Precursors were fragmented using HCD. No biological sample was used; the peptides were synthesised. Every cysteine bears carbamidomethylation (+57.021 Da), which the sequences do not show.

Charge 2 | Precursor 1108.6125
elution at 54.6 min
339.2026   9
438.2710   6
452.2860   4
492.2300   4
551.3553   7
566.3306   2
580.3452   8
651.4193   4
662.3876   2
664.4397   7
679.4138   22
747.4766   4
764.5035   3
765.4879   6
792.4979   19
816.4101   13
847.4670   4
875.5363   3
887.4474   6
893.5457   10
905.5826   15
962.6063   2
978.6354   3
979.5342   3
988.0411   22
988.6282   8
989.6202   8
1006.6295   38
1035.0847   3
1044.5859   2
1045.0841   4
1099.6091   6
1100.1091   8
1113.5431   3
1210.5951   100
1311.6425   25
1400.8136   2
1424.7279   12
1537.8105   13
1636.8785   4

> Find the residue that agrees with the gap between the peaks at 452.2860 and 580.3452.
The two peaks differ by 128.0592; this matches glutamine (Q), residue mass 128.0586.

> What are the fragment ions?
492.2300 (y4), 816.4101 (y7), 887.4474 (y8), 1113.5431 (y10), 1210.5951 (y11), 1311.6425 (y12), 1424.7279 (y13), 1537.8105 (y14), 1636.8785 (y15), 988.0411 (y18(2+)), 1044.5859 (y19(2+)), 339.2026 (b4), 452.2860 (b5), 580.3452 (b6), 679.4138 (b7), 792.4979 (b8), 905.5826 (b9), 1006.6295 (b10), 1400.8136 (b14), 1035.0847 (b20(2+)), 979.5342 (y18-17(2+)), 662.3876 (b7-17), 988.6282 (b10-18), 651.4193 (a7), 764.5035 (a8), 978.6354 (a10), 1099.6091 (parent-18(2+)), 1100.1091 (parent-17(2+)), 438.2710 (internal PLQV), 551.3553 (internal PLQVI), 664.4397 (internal PLQVIL), 1045.0841 (y19(2+) M+1)

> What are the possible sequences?
AGLPLQVILTPPEAPNLKSEE, probability 0.99

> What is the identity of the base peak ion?
What appears at m/z 1210.5951 is y11, namely the last 11 residues (PPEAPNLKSEE), charge 1+.

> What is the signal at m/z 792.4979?
Peak at m/z 792.4979, assigned b8: the first 8 residues (AGLPLQVI), charge 1+.

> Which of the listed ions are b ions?
b4, b5, b6, b7, b8, b9, b10, b14 and b20.